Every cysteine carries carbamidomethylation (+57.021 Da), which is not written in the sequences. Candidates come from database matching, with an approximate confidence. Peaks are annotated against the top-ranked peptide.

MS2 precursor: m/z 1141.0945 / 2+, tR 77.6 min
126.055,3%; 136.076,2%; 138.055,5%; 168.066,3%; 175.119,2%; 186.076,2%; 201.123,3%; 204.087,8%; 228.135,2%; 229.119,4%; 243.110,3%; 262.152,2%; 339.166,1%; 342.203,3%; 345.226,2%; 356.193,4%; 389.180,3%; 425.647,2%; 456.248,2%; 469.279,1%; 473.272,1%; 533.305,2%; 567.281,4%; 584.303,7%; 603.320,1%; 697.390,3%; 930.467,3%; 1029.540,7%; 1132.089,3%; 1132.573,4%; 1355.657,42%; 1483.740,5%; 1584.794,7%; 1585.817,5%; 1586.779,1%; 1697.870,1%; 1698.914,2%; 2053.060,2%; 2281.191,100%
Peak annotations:
2281.191 → precursor
1355.657 → y12
584.303 → b5
1584.794 → y14
1029.540 → y9
1483.740 → y13
567.281 → b5-NH3
356.193 → internal LNQ
1132.573 → precursor-NH3²⁺
229.119 → b2
697.390 → b6
1132.089 → precursor-H2O²⁺
930.467 → y8
243.110 → internal NQ
201.123 → a2
342.203 → b3
456.248 → b4
262.152 → y2
533.305 → y5
175.119 → y1
2053.060 → y18
228.135 → internal LN
136.076 → immonium Y
1697.870 → y15
469.279 → internal ILNQ
Peptide call: DILNQITKPNDVYSFSLASR
Confidence in the match: 99%
Chemical formula: C101H161N27O33; Bonds covered: 12 of 19; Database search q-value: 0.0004; Protein's organism: Gallus gallus; Observed mass: 2280.174 Da

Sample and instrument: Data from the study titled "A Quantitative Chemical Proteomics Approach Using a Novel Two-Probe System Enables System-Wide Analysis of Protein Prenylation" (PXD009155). The study's record names Homo sapiens and Mus musculus. The study develops two clickable isoprenoid analogues (YnF and YnGG) to enrich and quantify prenylated proteins in living cells by chemical proteomics. Designs include probe labelling with click chemistry and pull-down, inhibitor treatments such as the farnesyl transferase inhibitor Tipifarnib at several doses, and a Rep-1 knockout disease model for Choroideremia. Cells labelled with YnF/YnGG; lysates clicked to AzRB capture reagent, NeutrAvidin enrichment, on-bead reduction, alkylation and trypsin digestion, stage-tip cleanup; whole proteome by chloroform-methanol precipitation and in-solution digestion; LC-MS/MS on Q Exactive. The enzyme used for digestion was trypsin. Instrument | Q Exactive.